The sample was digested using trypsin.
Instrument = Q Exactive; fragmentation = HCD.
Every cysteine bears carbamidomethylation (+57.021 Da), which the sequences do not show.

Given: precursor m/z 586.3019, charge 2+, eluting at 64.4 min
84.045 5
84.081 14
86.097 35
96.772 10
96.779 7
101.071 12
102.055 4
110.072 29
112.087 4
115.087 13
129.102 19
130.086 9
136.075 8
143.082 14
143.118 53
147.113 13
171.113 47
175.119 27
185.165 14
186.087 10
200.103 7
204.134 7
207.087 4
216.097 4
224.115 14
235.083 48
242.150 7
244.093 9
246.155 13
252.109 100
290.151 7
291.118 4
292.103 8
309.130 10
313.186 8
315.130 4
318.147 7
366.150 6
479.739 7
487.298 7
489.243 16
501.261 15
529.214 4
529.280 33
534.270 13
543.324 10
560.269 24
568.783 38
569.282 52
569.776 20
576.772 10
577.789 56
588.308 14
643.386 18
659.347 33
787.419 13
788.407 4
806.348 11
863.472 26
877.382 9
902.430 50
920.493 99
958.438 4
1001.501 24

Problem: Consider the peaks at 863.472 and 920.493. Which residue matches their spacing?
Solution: Measured gap 57.021 versus residue mass 57.021: a match to glycine (G).

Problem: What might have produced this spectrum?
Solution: NHGGYGVIQAR
Match confidence: 0.99

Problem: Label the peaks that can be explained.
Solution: 84.045 is imm Q-NH3, 86.097 is imm L/I, 101.071 is imm Q, 110.072 is imm H, 112.087 is imm R-NH3, 136.075 is imm Y, 175.119 is y1, 200.103 is internal QA, 224.115 is a2, 235.083 is b2-NH3, 242.150 is internal IQ, 246.155 is y2, 252.109 is b2, 291.118 is b3-H2O, 292.103 is b3-NH3, 309.130 is b3, 313.186 is internal IQA, 366.150 is b4, 487.298 is y4, 529.214 is b5, 529.280 is y10++, 577.789 is p-NH3++, 643.386 is y6, 863.472 is y8, 920.493 is y9

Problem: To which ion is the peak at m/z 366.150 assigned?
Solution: m/z: 366.150 | Ion: b4 | Description: the first 4 residues (NHGG), charge 1+

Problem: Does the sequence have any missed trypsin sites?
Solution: No.